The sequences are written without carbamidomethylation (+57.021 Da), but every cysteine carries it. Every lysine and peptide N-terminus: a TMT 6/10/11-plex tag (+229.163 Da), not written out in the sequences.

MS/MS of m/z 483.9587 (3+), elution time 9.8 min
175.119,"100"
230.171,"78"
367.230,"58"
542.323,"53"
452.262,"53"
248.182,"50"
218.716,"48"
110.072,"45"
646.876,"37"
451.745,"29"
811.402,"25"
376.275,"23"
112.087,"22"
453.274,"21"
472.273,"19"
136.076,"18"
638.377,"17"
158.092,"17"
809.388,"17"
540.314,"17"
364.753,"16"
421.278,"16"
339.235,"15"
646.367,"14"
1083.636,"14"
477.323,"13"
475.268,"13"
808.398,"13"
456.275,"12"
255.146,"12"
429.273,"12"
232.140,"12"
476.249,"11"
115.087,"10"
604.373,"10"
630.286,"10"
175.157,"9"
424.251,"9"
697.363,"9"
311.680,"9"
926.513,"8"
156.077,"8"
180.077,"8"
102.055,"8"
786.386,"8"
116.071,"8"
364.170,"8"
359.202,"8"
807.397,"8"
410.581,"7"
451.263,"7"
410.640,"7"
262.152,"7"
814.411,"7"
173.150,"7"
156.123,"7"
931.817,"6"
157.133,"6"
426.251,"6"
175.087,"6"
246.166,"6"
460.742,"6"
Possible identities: {"HPEEKPVR": "very likely"}
Chemical formula: C59[13C]8H110N16[15N]2O17
Error: +2.6 ppm
Matched intensity: 41%
Neutral mass: 1448.854 Da
Residues the ladder does not order: P2-E3, P6-V7
Ion assignments:
- y1+, 175.12
- y4++, 364.75
- y5++, 429.27
- y7+, 1083.64
- y7++, 542.32
- b1+, 367.23
- b5++, 540.31
- b7++, 638.38
- y1-NH3+, 158.09
- a1+, 339.24
- immonium E, 102.06
- immonium H, 110.07
- immonium R-NH3, 112.09
- intact tag, 230.17

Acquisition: Biological source: Rattus norvegicus. Sample details: material: adenohypophysis; multiplexed conditions: negative control and GnRH (gonadorelin) treated. Protein digestion was performed with trypsin. How were the spectra acquired? On Q Exactive HF, using HCD.